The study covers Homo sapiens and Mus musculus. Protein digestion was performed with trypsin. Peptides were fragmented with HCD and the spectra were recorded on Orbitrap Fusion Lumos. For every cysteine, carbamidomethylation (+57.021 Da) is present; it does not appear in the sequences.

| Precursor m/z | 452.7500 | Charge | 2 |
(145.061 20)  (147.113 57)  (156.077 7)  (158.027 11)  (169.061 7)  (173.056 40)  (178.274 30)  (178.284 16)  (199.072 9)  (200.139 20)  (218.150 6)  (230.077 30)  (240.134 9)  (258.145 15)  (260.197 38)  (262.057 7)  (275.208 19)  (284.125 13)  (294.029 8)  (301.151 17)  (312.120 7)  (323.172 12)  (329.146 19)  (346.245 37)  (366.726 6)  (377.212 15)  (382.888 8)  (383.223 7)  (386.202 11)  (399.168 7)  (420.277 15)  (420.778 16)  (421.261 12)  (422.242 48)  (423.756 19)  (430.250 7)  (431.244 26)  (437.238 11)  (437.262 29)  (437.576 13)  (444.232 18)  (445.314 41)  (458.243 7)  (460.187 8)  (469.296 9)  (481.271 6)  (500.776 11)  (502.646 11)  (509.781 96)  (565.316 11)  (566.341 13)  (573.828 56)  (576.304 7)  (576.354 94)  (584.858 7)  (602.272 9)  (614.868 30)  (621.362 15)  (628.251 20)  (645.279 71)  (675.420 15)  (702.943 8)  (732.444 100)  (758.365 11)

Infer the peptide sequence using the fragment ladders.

The precursor m/z of 452.7500 at charge 2+ translates to a neutral mass of 903.485 Da.

From a start of water plus a proton (19.018), the y ions read from the C-terminal end:
y1 147.113: +128.095 = K
y2 275.208: +128.095 = K
y3 346.245: +71.037 = A
y4 445.314: +99.069 = V
y5 576.354: +131.040 = M
y6 675.420: +99.066 = V
y7 732.444: +57.024 = G
From the end of the y ladder to the whole peptide (MH+): 172.05 = possibly D + G (order not shown)

Reading from the N-terminal end, the b series starts at a proton (1.007):
b ion 173.056: +172.049 = possibly D + G (order not shown)
b ion 230.077: +57.021 = G
b ion 329.146: +99.069 = V
b ion 460.187: +131.041 = M

These steps get as far as {172.049}GVMVAKK, leaving the gaps open.

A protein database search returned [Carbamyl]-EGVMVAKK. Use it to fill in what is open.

172.049: [Carbamyl]-E, 172.048 by calculation
Whole peptide: calculated 903.485 Da, measured 903.485.

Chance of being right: 90%
Interpreted peaks:
145.061,a1
147.113,y1
173.056,b1
230.077,b2
275.208,y2
301.151,a3
329.146,b3
346.245,y3
366.726,y7 2+
430.250,int MVAK
445.314,y4
460.187,b4
576.354,y5
675.420,y6
732.444,y7